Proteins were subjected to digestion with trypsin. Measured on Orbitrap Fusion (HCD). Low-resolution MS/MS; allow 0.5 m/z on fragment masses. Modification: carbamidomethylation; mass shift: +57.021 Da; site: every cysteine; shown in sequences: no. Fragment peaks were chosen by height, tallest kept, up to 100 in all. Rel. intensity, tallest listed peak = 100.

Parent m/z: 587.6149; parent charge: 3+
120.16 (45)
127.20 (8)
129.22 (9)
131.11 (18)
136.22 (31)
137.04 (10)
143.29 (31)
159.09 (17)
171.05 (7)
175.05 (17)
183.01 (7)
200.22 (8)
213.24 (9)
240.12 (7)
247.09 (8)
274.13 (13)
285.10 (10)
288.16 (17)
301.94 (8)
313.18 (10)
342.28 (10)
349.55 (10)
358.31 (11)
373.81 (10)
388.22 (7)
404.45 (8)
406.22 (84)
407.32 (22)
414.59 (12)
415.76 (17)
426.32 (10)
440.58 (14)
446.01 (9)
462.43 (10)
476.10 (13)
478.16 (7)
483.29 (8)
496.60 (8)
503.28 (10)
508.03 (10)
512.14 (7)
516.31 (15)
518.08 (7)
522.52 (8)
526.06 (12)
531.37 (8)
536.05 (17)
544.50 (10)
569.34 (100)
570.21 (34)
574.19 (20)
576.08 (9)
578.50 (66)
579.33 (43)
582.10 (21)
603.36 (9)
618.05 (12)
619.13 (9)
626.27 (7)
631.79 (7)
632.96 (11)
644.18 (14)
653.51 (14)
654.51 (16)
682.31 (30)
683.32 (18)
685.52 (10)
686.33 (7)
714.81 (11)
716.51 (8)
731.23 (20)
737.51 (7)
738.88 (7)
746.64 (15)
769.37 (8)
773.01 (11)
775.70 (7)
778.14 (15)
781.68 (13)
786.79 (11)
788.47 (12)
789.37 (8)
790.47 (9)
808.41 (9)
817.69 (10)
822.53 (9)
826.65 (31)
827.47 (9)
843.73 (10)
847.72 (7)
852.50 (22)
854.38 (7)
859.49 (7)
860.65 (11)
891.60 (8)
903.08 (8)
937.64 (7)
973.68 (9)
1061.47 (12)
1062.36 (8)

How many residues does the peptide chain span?
Its length is 17 residues.

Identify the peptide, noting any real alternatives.
1) AVMKDADGFGSLYGSSR (99%)

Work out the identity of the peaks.
y5+ (569.34), y4+ (406.22), imm(F) (120.16), y5+ 13C (570.21), y8+ (826.65), a2+ (143.29), imm(Y) (136.22), y6+ (682.31), y4+ 13C (407.32), b7+ (731.23), y1+ (175.05), a3+ (274.13), b8+ (788.47), y8+ 13C (827.47), y7+ (769.37), b3+ (301.94), b8+ 13C (789.37), b10++ (496.60), b2+ (171.05), y4-H2O+ (388.22)

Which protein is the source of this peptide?
ABC transporter substrate-binding protein (KEC54_21045, A0AAX3WDF0), residues 290 to 306 (not unique: other genes encoding it, 2).

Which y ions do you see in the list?
y1, y4, y5, y6, y7 and y8.

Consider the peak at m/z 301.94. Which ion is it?
m/z: 301.94 | Ion: b3+ | Description: the first 3 residues (AVM), charge 1+

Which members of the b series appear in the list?
b2, b3, b7, b8 and b10.